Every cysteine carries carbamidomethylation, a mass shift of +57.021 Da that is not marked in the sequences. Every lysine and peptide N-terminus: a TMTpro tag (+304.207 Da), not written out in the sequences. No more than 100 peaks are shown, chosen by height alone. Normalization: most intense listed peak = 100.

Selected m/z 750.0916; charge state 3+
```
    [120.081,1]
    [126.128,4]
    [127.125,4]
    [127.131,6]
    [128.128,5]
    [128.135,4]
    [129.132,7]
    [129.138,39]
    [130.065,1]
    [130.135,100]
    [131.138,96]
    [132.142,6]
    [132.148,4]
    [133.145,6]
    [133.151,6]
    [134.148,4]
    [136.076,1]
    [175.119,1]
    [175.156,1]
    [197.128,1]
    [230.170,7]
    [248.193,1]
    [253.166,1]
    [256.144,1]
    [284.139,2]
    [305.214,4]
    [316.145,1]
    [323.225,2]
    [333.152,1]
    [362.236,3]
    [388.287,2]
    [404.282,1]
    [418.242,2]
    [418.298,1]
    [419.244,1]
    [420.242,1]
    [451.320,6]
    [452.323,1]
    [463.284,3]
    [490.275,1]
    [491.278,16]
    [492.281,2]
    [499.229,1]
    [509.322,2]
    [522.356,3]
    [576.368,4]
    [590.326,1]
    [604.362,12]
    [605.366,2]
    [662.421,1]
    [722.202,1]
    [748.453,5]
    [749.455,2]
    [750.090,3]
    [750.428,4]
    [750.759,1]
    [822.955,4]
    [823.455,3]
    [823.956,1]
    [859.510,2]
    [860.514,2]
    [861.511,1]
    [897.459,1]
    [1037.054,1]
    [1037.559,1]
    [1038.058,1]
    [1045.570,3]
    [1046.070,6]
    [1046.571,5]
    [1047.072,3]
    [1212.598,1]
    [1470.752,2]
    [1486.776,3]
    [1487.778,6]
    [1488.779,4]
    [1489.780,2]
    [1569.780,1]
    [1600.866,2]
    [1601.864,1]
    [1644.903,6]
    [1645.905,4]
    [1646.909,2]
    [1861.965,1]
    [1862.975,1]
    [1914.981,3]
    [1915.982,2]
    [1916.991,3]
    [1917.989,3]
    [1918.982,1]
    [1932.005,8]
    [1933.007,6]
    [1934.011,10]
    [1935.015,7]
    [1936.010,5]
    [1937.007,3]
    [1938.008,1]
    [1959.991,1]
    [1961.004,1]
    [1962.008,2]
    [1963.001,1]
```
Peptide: GEIPWSQELRPEAK
Match confidence: secure, 99%
Could also be: none close
Mods: only the fixed ones | Formula: C89[13C]14H164N22[15N]4O29 | Mass error: +0.9 ppm | Matched intensity: 74% | Protein: 3-phosphoinositide-dependent protein kinase 1 (Pdpk1, O55173) | Position in protein: 499-512 | Residues the ladder does not order: P4-E8, L9-R10, P11-E12
Assigned peaks:
- tag reporter, 126.128
- tag reporter, 127.125
- tag reporter, 127.131
- tag reporter, 128.128
- tag reporter, 128.135
- tag reporter, 129.132
- tag reporter, 129.138
- tag reporter, 130.135
- tag reporter, 131.138
- tag reporter, 132.142
- tag reporter, 132.148
- tag reporter, 133.145
- tag reporter, 133.151
- tag reporter, 134.148
- y2-NH3 2+, 253.166
- intact tag, 305.214
- b1, 362.236
- y1, 451.320
- y1 iso1, 452.323
- a2, 463.284
- b2, 491.278
- b2 iso1, 492.281
- internal PWSQ, 499.229
- y6 2+, 509.322
- y2, 522.356
- a3, 576.368
- b3, 604.362
- b3 iso1, 605.366
- y4, 748.453
- y4 iso1, 749.455
- precursor 3+, 750.090
- precursor 3+ iso1, 750.428
- precursor 3+ iso2, 750.759
- y11 2+, 822.955
- y11 2+ iso1, 823.455
- y11 2+ iso2, 823.956
- y11, 1644.903
- y11 iso1, 1645.905
- y11 iso2, 1646.909

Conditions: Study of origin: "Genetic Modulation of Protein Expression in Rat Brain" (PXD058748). Species sampled: Rattus norvegicus. The sample was digested using trypsin. Which instrument and fragmentation? Orbitrap Fusion and HCD.